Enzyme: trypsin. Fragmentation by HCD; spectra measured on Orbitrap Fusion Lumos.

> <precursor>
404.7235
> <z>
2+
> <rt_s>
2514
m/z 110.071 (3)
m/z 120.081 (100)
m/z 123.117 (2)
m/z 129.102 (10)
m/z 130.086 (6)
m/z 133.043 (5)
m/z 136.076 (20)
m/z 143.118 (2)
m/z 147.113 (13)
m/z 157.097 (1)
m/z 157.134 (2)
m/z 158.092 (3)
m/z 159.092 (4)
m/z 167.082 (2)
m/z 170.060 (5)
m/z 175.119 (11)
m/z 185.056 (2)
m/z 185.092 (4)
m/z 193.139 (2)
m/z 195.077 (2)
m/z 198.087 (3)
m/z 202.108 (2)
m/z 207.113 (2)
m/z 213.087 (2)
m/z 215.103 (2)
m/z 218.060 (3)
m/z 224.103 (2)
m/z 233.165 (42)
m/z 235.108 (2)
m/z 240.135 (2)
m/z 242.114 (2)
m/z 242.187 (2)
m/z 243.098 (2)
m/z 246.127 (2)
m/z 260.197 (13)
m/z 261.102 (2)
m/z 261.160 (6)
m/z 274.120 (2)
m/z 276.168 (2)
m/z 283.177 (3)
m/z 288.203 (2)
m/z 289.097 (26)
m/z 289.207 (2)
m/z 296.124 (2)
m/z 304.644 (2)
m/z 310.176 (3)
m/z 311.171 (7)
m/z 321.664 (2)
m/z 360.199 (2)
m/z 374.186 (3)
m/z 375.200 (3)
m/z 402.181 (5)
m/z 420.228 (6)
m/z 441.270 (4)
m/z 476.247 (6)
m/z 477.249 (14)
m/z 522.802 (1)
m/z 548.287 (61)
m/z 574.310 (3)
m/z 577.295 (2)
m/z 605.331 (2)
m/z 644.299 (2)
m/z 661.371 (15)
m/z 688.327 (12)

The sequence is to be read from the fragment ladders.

Precursor record: m/z 404.7235 | charge 2+ | neutral mass 807.432 Da.

Take water plus a proton (19.018) as the start and read the y series from the C-terminus:
y1 147.113: +128.095 = K
y2 260.197: +113.084 = L/I
y3 420.228: +160.031 = C(+57.02)
y4 477.249: +57.021 = G
y5 548.287: +71.038 = A
y6 661.371: +113.084 = L/I
What is left from the last y ion to MH+: 147.07 = F

The peptide that matches is FLAGC(cam)LK, with a calculated mass of 807.431 Da. These steps cannot tell L from I.

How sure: firm
Annotated peaks:
147.113 y(1) +K
260.197 y(2) +L
420.228 y(3) +C(cam)
477.249 y(4) +G
548.287 y(5) +A
661.371 y(6) +L
261.160 b(2) +FL
129.102 y(1)-H2O
130.086 y(1)-NH3
242.187 y(2)-H2O
233.165 a(2)
218.060 internal GC(cam)
246.127 internal C(cam)L-CO
274.120 internal C(cam)L
289.097 internal AGC(cam)
402.181 internal LAGC(cam)
120.081 imm F
133.043 imm C(cam)